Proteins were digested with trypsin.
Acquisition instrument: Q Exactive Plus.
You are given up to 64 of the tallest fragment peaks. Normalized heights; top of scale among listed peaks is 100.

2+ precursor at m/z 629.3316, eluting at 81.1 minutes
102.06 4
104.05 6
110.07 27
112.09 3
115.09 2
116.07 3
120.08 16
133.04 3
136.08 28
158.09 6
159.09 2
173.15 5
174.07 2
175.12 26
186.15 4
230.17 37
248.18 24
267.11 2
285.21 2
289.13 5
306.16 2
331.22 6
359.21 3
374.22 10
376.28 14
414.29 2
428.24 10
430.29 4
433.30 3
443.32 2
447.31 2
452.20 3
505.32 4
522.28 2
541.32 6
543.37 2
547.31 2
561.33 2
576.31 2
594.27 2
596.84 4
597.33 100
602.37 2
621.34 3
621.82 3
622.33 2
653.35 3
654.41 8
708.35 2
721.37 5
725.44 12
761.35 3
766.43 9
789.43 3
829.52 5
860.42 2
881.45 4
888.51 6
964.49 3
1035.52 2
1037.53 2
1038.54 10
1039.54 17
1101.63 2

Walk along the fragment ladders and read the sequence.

The 2+ precursor ion, m/z 629.3316, has neutral mass 1256.649 Da.

From a start of water plus a proton (19.018), the y ions read from the C-terminal end:
y1 175.12: +156.10 = R
y2 306.16: +131.04 = M
y 653.35: +347.19 = a gap, left open
y 766.43: +113.08 = L/I
y 881.45: +115.02 = D
Gap between the last y ion and the whole peptide (MH+): 376.21 = M(+15.99) with the terminal +229.16

Putting the steps together: [+229.1629]-M[+15.9949]DL{347.19}MR. This is not a full sequence. Mass does not tell L from I, so L stands for either.

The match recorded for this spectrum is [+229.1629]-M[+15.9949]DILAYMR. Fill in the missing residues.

The gap of 347.19 is LAY, calculated 347.185.
The whole peptide comes to 1256.646 Da, against 1256.649 measured.

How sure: 0.99
Peak labels: 597.33: p-CH4SO²⁺ | 230.17: whole tag | 136.08: imm Y | 175.12: y1 | 725.44: b5-CH4SO | 428.24: b2-CH4SO | 766.43: y6 | 654.41: b4-CH4SO | 104.05: imm M | 158.09: y1-NH3 | 541.32: b3-CH4SO | 888.51: b6-CH4SO | 289.13: y2-NH3 | 881.45: y7 | 112.09: imm R-NH3 | 789.43: b5 | 452.20: y3-NH3 | 653.35: y5 | 306.16: y2